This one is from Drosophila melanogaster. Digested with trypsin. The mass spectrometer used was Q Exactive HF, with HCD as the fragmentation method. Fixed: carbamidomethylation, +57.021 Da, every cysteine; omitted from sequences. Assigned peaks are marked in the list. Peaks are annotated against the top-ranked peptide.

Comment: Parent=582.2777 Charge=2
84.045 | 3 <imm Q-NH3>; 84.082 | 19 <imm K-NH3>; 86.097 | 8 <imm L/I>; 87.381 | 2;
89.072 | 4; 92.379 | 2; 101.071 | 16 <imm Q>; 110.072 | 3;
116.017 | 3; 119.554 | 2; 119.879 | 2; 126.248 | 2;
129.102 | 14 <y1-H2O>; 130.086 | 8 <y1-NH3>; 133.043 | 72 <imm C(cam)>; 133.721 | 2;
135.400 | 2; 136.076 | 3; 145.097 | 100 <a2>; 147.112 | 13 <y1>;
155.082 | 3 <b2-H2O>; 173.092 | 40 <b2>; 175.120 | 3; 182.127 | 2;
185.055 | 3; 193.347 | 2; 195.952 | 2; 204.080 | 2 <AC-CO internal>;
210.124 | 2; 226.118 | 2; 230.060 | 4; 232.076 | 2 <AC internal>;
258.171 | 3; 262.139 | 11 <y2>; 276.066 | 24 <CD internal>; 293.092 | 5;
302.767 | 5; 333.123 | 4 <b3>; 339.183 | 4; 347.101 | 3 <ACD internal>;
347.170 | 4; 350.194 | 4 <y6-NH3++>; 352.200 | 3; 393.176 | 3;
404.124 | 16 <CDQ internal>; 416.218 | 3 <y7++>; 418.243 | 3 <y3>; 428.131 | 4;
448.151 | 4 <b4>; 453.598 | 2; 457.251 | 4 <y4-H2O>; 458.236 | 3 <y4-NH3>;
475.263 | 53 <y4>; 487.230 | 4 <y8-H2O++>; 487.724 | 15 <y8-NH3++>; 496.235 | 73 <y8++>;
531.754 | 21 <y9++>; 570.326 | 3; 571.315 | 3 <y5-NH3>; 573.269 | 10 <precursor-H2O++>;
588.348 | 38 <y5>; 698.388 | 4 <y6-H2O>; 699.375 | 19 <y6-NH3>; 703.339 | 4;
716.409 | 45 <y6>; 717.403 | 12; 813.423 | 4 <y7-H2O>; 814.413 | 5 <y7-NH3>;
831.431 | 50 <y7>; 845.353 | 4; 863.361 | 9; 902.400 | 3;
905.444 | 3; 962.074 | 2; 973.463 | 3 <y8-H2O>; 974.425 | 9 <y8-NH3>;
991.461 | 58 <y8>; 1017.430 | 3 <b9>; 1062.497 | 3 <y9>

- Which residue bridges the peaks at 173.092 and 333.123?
  gap=160.031; residue=cysteine (C) with carbamidomethylation; residue mass=160.031

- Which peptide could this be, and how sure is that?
  TACDQLGRDK (confidence 0.99)

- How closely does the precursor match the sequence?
  The calculated value is m/z 582.2773, and the resulting error is +0.7 ppm.

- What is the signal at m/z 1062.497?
  The signal at m/z 1062.497 corresponds to y9, namely the last 9 residues (ACDQLGRDK), charge 1+.